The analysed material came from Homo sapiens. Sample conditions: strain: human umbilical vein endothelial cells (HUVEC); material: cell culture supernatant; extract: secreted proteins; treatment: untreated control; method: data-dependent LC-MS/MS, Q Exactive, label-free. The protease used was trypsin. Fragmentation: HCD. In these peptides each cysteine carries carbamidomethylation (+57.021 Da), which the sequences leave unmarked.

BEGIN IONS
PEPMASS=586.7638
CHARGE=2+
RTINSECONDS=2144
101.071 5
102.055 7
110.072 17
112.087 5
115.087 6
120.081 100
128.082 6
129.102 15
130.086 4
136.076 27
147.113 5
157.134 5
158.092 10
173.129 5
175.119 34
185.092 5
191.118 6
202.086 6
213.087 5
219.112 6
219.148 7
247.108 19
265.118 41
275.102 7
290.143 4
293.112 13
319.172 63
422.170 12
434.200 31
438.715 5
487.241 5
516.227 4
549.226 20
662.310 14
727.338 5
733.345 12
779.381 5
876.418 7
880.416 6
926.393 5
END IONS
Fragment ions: {"a1": 102.06, "R-NH3 immonium": 112.09, "F immonium": 120.08, "Y immonium": 136.08, "y1-NH3": 158.09, "y1": 175.12, "int(FA-CO)": 191.12, "int(FA)": 219.11, "a2": 265.12, "b2-H2O": 275.10, "b2": 293.11, "y3": 319.17, "b3-H2O": 422.17, "y4": 434.20, "y5": 549.23, "y6": 662.31, "y7": 733.35, "y8": 880.42}
Potential peptides: {"EYFAIDN[+0.9840]SGR": "very high"}
Mods: deamidation on N7 | Molecular formula: C51H73N13O19 | Error: -1.3 ppm | Intensity explained: 73% | Neutral mass: 1171.513 Da | Order not fixed by the main ion series: E1-Y2, S8-G9